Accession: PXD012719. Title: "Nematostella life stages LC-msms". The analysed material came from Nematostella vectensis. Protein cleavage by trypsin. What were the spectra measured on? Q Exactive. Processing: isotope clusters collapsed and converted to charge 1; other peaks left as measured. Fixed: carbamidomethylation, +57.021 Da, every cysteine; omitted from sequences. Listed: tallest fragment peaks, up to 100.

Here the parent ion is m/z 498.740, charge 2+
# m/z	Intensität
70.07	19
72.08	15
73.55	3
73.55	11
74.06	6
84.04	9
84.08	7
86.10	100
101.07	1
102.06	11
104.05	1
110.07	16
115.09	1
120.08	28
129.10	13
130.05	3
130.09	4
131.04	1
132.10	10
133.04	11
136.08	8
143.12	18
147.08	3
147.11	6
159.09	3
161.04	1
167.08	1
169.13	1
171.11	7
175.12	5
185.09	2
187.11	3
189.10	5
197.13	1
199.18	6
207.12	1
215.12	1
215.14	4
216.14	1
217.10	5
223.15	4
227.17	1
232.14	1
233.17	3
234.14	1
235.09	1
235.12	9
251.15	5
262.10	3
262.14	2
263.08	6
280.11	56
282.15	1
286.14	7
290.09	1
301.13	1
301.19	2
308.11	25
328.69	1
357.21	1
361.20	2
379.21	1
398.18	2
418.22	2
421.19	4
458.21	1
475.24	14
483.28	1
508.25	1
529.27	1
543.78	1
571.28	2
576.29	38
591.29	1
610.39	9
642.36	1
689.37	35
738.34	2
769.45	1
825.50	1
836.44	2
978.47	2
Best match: CFITGWGR (secure)
Modifications: only the fixed ones
Formula: C45H65N13O11S
Explained intensity: 55%
Bonds covered: 7 of 7
Observed mass: 995.465 Da
Order not fixed by the main ion series: none
Interpreted peaks: {"immonium L/I": 86.10, "a2": 280.11, "y5": 576.29, "y6": 689.37, "immonium F": 120.08, "b2": 308.11, "y4": 475.24, "a1": 133.04, "immonium T": 74.06, "y1": 175.12, "b3": 421.19, "int. IT": 215.14, "immonium W": 159.09, "y3": 418.22, "y7": 836.44, "int. IT-H2O": 197.13, "int. GWG": 301.13, "y2": 232.14, "y4-NH3": 458.21, "b2-H2O": 290.09}